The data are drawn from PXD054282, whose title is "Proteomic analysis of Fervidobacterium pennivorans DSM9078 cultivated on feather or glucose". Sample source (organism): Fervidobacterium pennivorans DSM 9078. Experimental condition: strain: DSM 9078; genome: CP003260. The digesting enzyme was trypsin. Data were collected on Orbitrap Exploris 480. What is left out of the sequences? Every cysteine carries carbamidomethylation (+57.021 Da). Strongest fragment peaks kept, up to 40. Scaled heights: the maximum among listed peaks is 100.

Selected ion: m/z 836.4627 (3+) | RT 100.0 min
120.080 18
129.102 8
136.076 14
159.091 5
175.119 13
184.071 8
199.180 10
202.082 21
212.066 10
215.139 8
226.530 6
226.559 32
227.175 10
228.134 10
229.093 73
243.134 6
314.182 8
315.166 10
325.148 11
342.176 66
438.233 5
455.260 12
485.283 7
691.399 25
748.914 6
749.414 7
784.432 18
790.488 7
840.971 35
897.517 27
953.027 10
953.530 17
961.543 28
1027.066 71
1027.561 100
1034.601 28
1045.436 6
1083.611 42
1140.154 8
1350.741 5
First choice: NNLIMQILADVVNTVVERPVNR (99%)
PTMs: none | Formula: C108H187N33O33S | Calculated monoisotopic mass: 2506.3690 Da | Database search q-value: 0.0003 | Protein match: ATP:glycerol 3-phosphotransferase (Ferpe_0208, H9UA16) | Observed mass: 2506.366 Da
Labelled peaks: 175.12 y1 | 199.18 int. LI-CO | 212.07 b2-NH3 | 227.18 int. LI | 228.13 int. NL | 229.09 b2 | 314.18 a3 | 315.17 int. VNT | 325.15 b3-NH3 | 342.18 b3 | 438.23 b4-NH3 | 455.26 b4 | 485.28 y4 | 691.40 y12++ | 748.91 y13++ | 749.41 y13++ isotope | 784.43 y14++ | 840.97 y15++ | 897.52 y16++ | 953.03 y17-NH3++ | 953.53 y17-NH3++ isotope | 961.54 y17++ | 1027.07 y18++ | 1027.56 y18++ isotope | 1083.61 y19++ | 1140.15 y20++